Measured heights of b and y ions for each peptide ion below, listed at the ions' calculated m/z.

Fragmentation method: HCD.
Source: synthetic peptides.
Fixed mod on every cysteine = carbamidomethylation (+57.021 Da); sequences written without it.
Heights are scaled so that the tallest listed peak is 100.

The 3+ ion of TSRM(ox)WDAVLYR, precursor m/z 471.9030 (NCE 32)
MZ:175.119, rel:24, id:y1
MZ:189.087, rel:3, id:b2
MZ:226.137, rel:2, id:y3 2+
MZ:275.671, rel:2, id:y4 2+
MZ:338.182, rel:31, id:y2
MZ:339.655, rel:3, id:b5 2+
MZ:345.188, rel:4, id:b3
MZ:397.169, rel:17, id:b6 2+
MZ:432.687, rel:5, id:b7 2+
MZ:451.266, rel:100, id:y3
MZ:492.223, rel:6, id:b4
MZ:550.335, rel:45, id:y4
MZ:613.311, rel:4, id:y9 2+
MZ:621.372, rel:46, id:y5
MZ:656.827, rel:8, id:y10 2+
MZ:678.303, rel:5, id:b5
MZ:736.399, rel:10, id:y6
MZ:793.330, rel:17, id:b6
MZ:864.367, rel:16, id:b7
MZ:963.435, rel:3, id:b8

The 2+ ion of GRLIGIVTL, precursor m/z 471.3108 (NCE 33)
MZ:132.102, rel:32, id:y1
MZ:214.130, rel:3, id:b2
MZ:233.150, rel:69, id:y2
MZ:305.705, rel:2, id:b6 2+
MZ:327.214, rel:3, id:b3
MZ:332.218, rel:2, id:y3
MZ:405.763, rel:8, id:b8 2+
MZ:440.298, rel:6, id:b4
MZ:497.319, rel:25, id:b5
MZ:610.404, rel:100, id:b6
MZ:709.472, rel:84, id:b7
MZ:810.520, rel:19, id:b8

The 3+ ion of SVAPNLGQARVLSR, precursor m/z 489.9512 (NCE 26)
MZ:187.108, rel:26, id:b2
MZ:258.145, rel:8, id:b3
MZ:443.764, rel:9, id:y8 2+
MZ:500.307, rel:5, id:y9 2+
MZ:557.328, rel:17, id:y10 2+
MZ:605.854, rel:100, id:y11 2+
MZ:641.373, rel:97, id:y12 2+

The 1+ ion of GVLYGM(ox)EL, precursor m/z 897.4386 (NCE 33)
MZ:157.097, rel:22, id:b2
MZ:261.145, rel:30, id:y2
MZ:270.181, rel:100, id:b3
MZ:408.180, rel:57, id:y3
MZ:465.201, rel:24, id:y4
MZ:490.266, rel:9, id:b5
MZ:628.265, rel:30, id:y5
MZ:741.349, rel:20, id:y6